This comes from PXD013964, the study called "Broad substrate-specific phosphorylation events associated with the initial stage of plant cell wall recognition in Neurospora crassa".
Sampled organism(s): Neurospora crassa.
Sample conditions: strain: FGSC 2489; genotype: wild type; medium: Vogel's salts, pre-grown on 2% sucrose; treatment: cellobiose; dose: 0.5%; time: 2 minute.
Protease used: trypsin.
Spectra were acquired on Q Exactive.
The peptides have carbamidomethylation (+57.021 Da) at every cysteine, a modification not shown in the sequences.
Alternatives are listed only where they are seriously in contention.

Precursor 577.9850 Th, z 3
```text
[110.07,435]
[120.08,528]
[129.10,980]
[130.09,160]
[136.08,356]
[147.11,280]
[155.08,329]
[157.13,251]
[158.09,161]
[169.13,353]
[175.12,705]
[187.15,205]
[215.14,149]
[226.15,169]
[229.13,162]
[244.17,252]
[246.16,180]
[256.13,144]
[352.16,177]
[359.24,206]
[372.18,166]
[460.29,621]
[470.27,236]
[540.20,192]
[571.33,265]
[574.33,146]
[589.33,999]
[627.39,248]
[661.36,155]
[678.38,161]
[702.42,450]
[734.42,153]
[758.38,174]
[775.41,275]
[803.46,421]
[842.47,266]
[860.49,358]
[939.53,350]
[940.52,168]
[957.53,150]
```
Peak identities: y1 = 175.12, y2 = 246.16, y3 = 359.24, y4 = 460.29, y5 = 589.33, y6 = 702.42, y7 = 803.46, y8 = 860.49, y9 = 957.53, b5 = 574.33, b6 = 661.36, b7 = 775.41, y1-NH3 = 158.09, y2-NH3 = 229.13, y5-H2O = 571.33, y8-H2O = 842.47, y9-H2O = 939.53, y9-NH3 = 940.52, y9-H2O²⁺ = 470.27, b2-H2O²⁺ = 120.08, b7-NH3 = 758.38, PG internal = 155.08, TI-CO internal = 187.15, TI internal = 215.14, PGT internal = 256.13
Candidate peptides:
* KQFGLSNPGTIETIAR: very strong
PTMs: none | Share of listed intensity explained: 64% | Bond coverage: 11 of 15 | Protein match: Mitochondrial import receptor subunit tom40 (tom40, P24391) | Taxon: Neurospora crassa | Neutral mass: 1730.933 Da